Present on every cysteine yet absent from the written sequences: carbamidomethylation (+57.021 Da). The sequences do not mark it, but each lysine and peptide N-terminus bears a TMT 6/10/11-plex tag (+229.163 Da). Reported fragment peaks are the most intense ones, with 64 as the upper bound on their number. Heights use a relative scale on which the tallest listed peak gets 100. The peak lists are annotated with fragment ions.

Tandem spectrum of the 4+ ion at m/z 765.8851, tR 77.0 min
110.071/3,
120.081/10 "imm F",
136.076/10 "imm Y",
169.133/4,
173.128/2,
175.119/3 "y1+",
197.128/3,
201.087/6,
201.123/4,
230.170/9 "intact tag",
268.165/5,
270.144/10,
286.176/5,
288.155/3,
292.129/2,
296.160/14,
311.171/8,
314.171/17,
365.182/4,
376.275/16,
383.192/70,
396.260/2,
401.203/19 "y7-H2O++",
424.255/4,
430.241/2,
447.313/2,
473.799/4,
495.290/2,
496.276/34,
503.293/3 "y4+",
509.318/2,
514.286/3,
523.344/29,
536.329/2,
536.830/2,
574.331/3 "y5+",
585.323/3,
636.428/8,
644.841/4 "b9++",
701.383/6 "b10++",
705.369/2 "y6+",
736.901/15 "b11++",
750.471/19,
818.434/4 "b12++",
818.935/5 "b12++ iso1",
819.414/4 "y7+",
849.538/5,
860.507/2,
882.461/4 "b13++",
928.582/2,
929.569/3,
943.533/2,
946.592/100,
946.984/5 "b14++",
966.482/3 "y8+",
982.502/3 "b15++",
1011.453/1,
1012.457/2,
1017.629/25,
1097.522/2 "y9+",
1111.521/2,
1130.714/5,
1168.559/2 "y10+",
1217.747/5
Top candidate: MVVSREEVELAYQEAMFNMATLNR, probability 99%
Molecular formula: C129[13C]4H215N34[15N]O41S3; Error: +1.0 ppm; Bonds covered: 13 of 23; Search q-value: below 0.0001; Protein: Selenide, water dikinase 2 (Sephs2, P97364); Protein positions: 280-303; Taxon: Mus musculus

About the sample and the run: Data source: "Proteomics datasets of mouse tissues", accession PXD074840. Derived from Mus musculus. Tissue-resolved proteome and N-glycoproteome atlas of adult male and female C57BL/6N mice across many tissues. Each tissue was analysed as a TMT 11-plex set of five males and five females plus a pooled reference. Sample conditions: strain: C57BL/6N; sex: male and female mixed in TMT set. Protein digestion was performed with trypsin. Precursors were fragmented using HCD; instrument: Orbitrap Exploris 240.